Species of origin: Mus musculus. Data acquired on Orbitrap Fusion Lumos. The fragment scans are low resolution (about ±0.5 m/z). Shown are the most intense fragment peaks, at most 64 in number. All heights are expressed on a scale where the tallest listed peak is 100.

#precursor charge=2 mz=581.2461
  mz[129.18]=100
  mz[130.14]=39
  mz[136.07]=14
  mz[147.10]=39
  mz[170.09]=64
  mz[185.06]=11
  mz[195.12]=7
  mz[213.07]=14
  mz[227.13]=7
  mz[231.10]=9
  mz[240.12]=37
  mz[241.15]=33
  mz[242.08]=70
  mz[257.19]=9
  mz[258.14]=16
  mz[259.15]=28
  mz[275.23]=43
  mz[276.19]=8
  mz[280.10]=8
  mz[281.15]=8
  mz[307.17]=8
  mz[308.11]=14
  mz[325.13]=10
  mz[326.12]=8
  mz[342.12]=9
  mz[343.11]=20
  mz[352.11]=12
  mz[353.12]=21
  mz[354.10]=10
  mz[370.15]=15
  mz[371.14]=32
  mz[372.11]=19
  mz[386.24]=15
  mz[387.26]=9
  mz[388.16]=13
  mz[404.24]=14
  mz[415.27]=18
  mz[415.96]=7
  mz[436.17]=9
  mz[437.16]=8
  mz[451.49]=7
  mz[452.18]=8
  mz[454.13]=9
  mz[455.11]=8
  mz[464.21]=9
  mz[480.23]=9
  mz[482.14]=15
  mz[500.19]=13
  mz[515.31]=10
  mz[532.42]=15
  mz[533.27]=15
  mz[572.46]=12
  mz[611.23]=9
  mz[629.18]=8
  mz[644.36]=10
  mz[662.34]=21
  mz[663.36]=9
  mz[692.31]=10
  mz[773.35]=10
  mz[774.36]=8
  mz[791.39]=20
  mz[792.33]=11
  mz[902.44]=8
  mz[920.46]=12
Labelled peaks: 147.10 y1 +K, 404.24 y4 +AGE, 533.27 y5 +E, 662.34 y6 +E, 500.19 b4, 629.18 b5 +E, 129.18 y1-H2O, 259.15 y2-NH3, 386.24 y4-H2O, 482.14 b4-H2O, 611.23 b5-H2O, 258.14 y2-H2O or y5-H2O(2+), 415.27 y7(2+) or b7(2+), 532.42 parent-H3PO4(2+), 572.46 parent-H2O(2+), 663.36 y6 isotope
Match: KGFS(+79.97)EEAGEK (almost certain)
Formula: C46H73N12O21P
Calculated monoisotopic mass: 1160.4751 Da
Error: +2.2 ppm
Neutral mass: 1160.478 Da
Order taken from the database: K1-S4, A7-E9